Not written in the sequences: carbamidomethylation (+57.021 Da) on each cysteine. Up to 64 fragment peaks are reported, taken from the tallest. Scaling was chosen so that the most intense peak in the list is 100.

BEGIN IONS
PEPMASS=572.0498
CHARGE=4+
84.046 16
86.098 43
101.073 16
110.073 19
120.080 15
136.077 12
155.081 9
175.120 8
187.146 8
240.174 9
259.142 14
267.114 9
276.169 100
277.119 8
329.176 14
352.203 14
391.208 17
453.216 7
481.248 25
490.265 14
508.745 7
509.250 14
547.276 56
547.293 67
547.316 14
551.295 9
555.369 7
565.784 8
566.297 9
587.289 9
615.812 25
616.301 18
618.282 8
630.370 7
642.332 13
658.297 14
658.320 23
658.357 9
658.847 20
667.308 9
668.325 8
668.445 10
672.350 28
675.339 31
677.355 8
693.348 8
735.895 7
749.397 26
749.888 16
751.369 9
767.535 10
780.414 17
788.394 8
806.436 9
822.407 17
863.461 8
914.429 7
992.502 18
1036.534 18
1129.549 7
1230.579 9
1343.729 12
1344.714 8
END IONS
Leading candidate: TLHEWLQQHGIPGLQGVDTR
Est. probability: 99%
Modified residues: none; Molecular formula: C101H157N31O30; Precursor error: -0.5 ppm; Protein: Multifunctional protein CAD (CAD, P27708); Residues: 103-122; Protein's organism: Homo sapiens
Marked peaks: 175.12 -> y1, 276.17 -> y2, 490.27 -> y4, 547.28 -> y5, 675.34 -> y6, 352.20 -> b3, 481.25 -> b4, 667.31 -> b5, 780.41 -> b6, 1036.53 -> b8, 587.29 -> b9 2+, 1230.58 -> b10, 615.81 -> b10 2+, 672.35 -> b11 2+, 749.40 -> b13 2+, 259.14 -> y2-NH3, 658.32 -> y6-NH3, 329.18 -> y6-H2O 2+, 187.15 -> a2, 155.08 -> internal PG, 84.05 -> imm. E-H2O, 86.10 -> imm. L/I, 110.07 -> imm. H

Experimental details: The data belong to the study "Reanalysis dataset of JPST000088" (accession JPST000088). Source species: Homo sapiens. Cleaved with trypsin. MS instrument: TripleTOF 5600.